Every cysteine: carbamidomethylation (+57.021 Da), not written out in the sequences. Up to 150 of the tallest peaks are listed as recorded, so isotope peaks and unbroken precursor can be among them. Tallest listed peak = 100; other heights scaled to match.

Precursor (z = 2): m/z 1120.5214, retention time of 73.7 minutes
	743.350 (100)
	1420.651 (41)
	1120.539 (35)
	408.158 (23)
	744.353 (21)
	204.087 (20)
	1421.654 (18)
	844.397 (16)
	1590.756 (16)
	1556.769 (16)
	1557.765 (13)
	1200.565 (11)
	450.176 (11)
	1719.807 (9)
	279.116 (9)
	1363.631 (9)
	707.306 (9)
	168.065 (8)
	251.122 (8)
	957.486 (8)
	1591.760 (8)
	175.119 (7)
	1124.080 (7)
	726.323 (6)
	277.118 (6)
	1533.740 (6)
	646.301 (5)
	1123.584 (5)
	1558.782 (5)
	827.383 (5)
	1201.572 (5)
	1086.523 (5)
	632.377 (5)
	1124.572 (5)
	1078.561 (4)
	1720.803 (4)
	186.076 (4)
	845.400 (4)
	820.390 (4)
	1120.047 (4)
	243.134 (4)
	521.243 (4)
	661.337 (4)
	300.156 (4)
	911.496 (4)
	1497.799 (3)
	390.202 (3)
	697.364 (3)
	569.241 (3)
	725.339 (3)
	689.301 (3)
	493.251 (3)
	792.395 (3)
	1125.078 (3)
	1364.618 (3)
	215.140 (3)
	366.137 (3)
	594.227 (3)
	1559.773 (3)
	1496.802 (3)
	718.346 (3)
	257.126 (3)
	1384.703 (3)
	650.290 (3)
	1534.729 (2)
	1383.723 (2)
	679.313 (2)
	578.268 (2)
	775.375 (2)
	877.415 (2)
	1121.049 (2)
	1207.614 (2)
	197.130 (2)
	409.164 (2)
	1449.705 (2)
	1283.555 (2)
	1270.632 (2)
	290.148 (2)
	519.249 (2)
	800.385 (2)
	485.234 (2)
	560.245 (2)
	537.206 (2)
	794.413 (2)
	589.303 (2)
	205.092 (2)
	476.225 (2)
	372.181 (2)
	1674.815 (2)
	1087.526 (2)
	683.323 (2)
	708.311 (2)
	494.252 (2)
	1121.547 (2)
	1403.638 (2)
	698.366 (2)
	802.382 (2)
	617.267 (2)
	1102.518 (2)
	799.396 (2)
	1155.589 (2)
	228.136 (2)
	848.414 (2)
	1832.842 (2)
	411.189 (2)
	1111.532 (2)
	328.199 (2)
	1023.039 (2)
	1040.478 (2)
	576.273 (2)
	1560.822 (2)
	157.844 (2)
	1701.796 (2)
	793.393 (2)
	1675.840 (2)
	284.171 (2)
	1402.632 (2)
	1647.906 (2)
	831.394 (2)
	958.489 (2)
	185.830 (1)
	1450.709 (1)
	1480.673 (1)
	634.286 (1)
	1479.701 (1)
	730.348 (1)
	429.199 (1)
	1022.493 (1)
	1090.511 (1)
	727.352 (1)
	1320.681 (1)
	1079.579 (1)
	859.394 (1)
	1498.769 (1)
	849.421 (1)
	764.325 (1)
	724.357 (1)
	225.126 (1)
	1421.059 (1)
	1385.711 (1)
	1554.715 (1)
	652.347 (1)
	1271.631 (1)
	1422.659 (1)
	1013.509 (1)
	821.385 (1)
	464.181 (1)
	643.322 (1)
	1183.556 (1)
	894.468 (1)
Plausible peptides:
1. MFEIEGIGYNELTPPVCDR	near certain
Mods: only the fixed ones
Elemental formula: C98H150N24O32S2
Bond coverage: 16 of 18
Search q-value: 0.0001
Protein: cystathionine beta-synthase (PSYICH_LOCUS7836, A0A9P0CUV8)
Position in protein: 273-291
Residues whose order the peaks leave open: M1-F2, P15-V16
Labelled peaks: 175.119: y(1), 197.130: internal PV, 215.140: internal LT, 228.136: internal GIG, 243.134: internal EI, 251.122: a(2), 277.118: internal FE, 279.116: b(2), 290.148: y(2), 300.156: internal IEG, 390.202: internal FEI, 408.158: b(3), 409.164: b(3) isotope, 429.199: internal EIEG, 450.176: y(3), 464.181: internal GYNE, 493.251: a(4), 494.252: a(4) isotope, 521.243: b(4), 569.241: internal PPVCD, 646.301: y(5), 650.290: b(5), 679.313: a(6), 689.301: b(6)-H2O, 707.306: b(6), 708.311: b(6) isotope, 725.339: y(6)-H2O, 726.323: y(6)-NH3, 743.350: y(6), 744.353: y(6) isotope, 792.395: a(7), 793.393: a(7) isotope, 802.382: b(7)-H2O, 820.390: b(7), 844.397: y(7), 845.400: y(7) isotope, 849.421: a(8), 859.394: b(8)-H2O, 877.415: b(8), 957.486: y(8), 958.489: y(8) isotope, 1040.478: b(9), 1086.523: y(9), 1087.526: y(9) isotope, 1200.565: y(10), 1201.572: y(10) isotope, 1283.555: b(11), 1363.631: y(11), 1402.632: y(12)-H2O, 1403.638: y(12)-NH3, 1420.651: y(12), 1421.654: y(12) isotope, 1422.659: y(12) 2nd isotope, 1480.673: b(13)-NH3, 1533.740: y(13), 1590.756: y(14), 1591.760: y(14) isotope, 1701.796: y(15)-H2O, 1719.807: y(15), 1720.803: y(15) isotope

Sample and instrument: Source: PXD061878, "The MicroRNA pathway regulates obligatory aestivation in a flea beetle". This sample is of Psylliodes chrysocephalus origin. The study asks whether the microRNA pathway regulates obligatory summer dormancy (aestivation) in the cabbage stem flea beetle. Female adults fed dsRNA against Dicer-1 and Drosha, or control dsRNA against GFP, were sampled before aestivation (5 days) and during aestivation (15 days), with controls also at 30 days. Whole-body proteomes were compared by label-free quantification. Digestion enzyme: trypsin. Setup: Q Exactive, HCD.